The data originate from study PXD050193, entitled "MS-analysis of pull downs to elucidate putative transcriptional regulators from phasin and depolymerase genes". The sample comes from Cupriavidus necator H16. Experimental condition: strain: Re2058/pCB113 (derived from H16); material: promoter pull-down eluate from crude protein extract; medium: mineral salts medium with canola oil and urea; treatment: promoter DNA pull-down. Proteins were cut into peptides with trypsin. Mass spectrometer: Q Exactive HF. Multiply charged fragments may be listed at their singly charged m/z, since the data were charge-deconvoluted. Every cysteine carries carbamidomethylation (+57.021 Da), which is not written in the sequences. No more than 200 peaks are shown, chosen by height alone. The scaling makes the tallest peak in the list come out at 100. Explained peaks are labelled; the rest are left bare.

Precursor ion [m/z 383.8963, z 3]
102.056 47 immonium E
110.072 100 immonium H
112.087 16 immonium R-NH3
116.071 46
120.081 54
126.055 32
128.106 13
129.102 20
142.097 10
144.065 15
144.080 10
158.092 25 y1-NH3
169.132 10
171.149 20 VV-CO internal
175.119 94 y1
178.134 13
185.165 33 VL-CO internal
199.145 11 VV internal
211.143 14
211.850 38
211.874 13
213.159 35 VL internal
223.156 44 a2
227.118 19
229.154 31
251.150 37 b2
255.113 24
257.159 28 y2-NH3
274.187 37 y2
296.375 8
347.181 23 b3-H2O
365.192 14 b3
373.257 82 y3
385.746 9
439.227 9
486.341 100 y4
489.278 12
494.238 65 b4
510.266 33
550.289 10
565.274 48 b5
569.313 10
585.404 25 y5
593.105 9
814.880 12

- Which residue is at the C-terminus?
  R (arginine).

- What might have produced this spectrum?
  HINEAVLVVR
Certainty: almost certain

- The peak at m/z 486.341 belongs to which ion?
  The signal at m/z 486.341 is annotated y4: the last 4 residues (LVVR), charge 1+.

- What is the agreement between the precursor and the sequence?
  The mass error is +0.4 ppm, as the calculated m/z is 383.8961.

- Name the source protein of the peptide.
  Hcp1 family type VI secretion system effector (H16_A0654, Q0KDW9), residues 78 to 87.